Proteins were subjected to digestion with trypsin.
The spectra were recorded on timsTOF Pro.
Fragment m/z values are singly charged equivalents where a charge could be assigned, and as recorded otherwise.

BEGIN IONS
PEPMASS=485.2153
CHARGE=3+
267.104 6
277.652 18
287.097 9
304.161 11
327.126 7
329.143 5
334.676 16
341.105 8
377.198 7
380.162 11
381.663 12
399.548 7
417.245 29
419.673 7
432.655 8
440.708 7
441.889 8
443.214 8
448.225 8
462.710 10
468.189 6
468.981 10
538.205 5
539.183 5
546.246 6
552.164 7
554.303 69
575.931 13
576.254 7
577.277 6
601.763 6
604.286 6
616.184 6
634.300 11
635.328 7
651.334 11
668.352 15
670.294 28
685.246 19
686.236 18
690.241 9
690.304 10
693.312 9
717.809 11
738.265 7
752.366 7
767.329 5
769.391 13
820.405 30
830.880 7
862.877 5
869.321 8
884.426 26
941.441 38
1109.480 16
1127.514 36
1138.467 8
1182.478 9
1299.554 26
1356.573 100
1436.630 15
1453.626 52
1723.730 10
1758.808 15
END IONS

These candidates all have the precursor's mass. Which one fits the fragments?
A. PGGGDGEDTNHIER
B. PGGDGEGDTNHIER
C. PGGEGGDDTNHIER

B, peptide PGGDGEGDTNHIER. Series b and y, matched ions: 11 for A, 14 for B and 11 for C.

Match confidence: near certain
Interpreted peaks: 277.65 y4^2; 287.10 int GGDG; 304.16 y2; 327.13 b4; 334.68 y5^2; 417.25 y3; 462.71 y8-NH3^2; 554.30 y4; 668.35 y5; 685.25 b8; 752.37 y6-NH3; 769.39 y6; 884.43 y7; 941.44 y8; 1109.48 y10-H2O; 1127.51 y10; 1299.55 y12; 1356.57 y13; 1453.63 parent